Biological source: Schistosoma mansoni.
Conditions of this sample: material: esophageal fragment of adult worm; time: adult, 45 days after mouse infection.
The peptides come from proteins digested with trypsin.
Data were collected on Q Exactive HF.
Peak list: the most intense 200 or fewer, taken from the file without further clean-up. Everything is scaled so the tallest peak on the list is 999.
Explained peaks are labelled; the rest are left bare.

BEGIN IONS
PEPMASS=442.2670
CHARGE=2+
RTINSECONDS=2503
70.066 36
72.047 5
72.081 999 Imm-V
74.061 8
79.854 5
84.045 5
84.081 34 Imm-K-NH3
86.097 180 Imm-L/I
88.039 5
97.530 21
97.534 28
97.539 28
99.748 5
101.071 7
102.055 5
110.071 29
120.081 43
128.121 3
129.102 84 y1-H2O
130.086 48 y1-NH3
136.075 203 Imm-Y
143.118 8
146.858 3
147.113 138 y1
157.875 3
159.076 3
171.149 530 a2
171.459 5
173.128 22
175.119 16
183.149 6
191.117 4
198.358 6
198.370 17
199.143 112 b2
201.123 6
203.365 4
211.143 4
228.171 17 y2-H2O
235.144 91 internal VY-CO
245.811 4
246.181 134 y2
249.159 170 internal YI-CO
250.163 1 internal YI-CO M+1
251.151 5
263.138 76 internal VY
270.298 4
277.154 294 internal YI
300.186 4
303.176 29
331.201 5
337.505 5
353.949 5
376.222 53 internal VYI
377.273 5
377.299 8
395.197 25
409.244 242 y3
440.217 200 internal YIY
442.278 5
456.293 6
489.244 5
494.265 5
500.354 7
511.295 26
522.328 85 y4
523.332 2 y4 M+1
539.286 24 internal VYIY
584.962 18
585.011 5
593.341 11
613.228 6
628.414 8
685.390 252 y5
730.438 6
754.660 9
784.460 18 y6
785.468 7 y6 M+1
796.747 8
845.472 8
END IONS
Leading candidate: VVYIYVK
Match confidence: confident
Formula: C45H70N8O10
Error: -2.3 ppm
Bond coverage: 6 of 6